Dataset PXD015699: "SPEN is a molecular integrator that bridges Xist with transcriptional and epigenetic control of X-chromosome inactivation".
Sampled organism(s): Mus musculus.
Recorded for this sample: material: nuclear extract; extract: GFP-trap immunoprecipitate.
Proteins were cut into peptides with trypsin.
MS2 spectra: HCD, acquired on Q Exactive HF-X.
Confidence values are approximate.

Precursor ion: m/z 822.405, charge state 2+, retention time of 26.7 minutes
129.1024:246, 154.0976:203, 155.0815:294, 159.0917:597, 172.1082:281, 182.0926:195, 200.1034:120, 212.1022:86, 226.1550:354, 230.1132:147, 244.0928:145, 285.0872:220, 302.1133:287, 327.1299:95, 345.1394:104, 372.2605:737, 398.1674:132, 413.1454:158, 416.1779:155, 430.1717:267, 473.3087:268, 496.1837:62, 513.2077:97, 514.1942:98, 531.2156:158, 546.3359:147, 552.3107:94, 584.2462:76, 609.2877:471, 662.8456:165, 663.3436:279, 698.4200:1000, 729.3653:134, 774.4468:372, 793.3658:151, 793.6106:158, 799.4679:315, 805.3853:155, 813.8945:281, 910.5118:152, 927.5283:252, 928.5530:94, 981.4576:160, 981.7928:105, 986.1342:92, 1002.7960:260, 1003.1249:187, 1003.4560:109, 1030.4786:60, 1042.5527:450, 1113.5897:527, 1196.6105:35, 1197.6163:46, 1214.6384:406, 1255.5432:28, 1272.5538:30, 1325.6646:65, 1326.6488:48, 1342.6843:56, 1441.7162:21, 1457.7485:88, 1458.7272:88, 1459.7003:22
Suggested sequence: WDQTADQTPGATPKK, probability 99%
Explained intensity: 67%
Bonds covered: 10 of 14
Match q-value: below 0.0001
Neutral mass: 1642.795 Da
Ions assigned:
| m/z | ion |
|---|---|
| 698.4200 | y7 |
| 372.2605 | y3 |
| 159.0917 | imm(W) |
| 1113.5897 | y11 |
| 1042.5527 | y10 |
| 1214.6384 | y12 |
| 226.1550 | internal PK |
| 799.4679 | y8 |
| 155.0815 | internal PG |
| 302.1133 | b2 |
| 813.8945 | parent-NH3²⁺ |
| 663.3436 | y13-NH3²⁺ |
| 473.3087 | y4 |
| 430.1717 | b3 |
| 927.5283 | y9 |
| 129.1024 | y1-H2O |
| 662.8456 | y13-H2O²⁺ |
| 413.1454 | b3-NH3 |
| 531.2156 | b4 |
| 416.1779 | internal DQTA |
| 230.1132 | internal QT |
| 244.0928 | internal DQ |
| 729.3653 | y14²⁺ |
| 345.1394 | internal DQT |
| 514.1942 | b4-NH3 |
| 513.2077 | b4-H2O |
| 327.1299 | internal DQT-H2O |
| 552.3107 | internal PGATPK |
| 212.1022 | internal QT-H2O |
| 584.2462 | b5-H2O |
| 1325.6646 | y13-NH3 |
| 1342.6843 | y13 |
| 1197.6163 | y12-NH3 |
| 1272.5538 | b12 |